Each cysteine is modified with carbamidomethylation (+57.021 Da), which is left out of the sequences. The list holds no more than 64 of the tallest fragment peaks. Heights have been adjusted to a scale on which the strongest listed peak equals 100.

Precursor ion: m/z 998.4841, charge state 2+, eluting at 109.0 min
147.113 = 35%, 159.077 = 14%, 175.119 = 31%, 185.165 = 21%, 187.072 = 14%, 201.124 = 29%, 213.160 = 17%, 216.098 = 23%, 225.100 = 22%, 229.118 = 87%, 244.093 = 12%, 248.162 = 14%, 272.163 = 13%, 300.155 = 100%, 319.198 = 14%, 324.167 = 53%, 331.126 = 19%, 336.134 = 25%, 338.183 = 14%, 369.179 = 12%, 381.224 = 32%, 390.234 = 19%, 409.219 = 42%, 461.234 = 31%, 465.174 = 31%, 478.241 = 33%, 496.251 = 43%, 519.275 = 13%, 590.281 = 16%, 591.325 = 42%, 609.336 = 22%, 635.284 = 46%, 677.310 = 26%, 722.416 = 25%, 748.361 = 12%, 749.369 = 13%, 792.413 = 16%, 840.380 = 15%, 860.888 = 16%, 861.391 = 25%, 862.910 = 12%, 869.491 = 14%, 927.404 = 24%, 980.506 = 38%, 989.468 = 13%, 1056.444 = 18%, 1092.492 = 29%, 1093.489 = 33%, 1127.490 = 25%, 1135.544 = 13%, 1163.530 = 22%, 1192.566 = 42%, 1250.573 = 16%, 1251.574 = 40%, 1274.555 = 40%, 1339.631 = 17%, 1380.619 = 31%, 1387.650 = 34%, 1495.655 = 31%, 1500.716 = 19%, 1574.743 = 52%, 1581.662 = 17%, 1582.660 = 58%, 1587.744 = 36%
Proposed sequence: SALHSILFAESYSENAEK, probability 0.90
Molecular formula: C88H134N22O31; Backbone bonds with an ion: 14 of 17; Source protein: glucuronosyltransferase (ugt-41, O16922); Residues: 428-445; Taxon: Caenorhabditis elegans
Explained peaks:
147.113 = 35% "y1", 159.077 = 14% "b2", 175.119 = 31% "unknown", 185.165 = 21% "unknown", 187.072 = 14% "unknown", 201.124 = 29% "unknown", 213.160 = 17% "unknown", 216.098 = 23% "unknown", 225.100 = 22% "unknown", 229.118 = 87% "unknown", 244.093 = 12% "unknown", 248.162 = 14% "unknown", 272.163 = 13% "b3", 300.155 = 100% "unknown", 319.198 = 14% "unknown", 324.167 = 53% "unknown", 331.126 = 19% "int SEN", 336.134 = 25% "unknown", 338.183 = 14% "int LHS", 369.179 = 12% "unknown", 381.224 = 32% "a4", 390.234 = 19% "unknown", 409.219 = 42% "b4", 461.234 = 31% "y4", 465.174 = 31% "unknown", 478.241 = 33% "b5-H2O", 496.251 = 43% "b5", 519.275 = 13% "unknown", 590.281 = 16% "y5", 591.325 = 42% "b6-H2O", 609.336 = 22% "b6", 635.284 = 46% "unknown", 677.310 = 26% "y6", 722.416 = 25% "b7", 748.361 = 12% "unknown", 749.369 = 13% "unknown", 792.413 = 16% "unknown", 840.380 = 15% "y7", 860.888 = 16% "unknown", 861.391 = 25% "unknown", 862.910 = 12% "y15(2+)", 869.491 = 14% "b8", 927.404 = 24% "y8", 980.506 = 38% "unknown", 989.468 = 13% "p-H2O(2+)", 1056.444 = 18% "y9", 1092.492 = 29% "unknown", 1093.489 = 33% "unknown", 1127.490 = 25% "y10", 1135.544 = 13% "unknown", 1163.530 = 22% "unknown", 1192.566 = 42% "unknown", 1250.573 = 16% "unknown", 1251.574 = 40% "unknown", 1274.555 = 40% "y11", 1339.631 = 17% "unknown", 1380.619 = 31% "unknown", 1387.650 = 34% "y12", 1495.655 = 31% "unknown", 1500.716 = 19% "y13", 1574.743 = 52% "unknown", 1581.662 = 17% "unknown", 1582.660 = 58% "unknown", 1587.744 = 36% "y14"

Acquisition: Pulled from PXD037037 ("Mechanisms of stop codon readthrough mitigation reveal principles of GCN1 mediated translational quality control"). Species in the dataset: Caenorhabditis elegans and Homo sapiens. The protein sample was treated with trypsin for digestion. Recorded with HCD fragmentation (instrument: Q Exactive HF).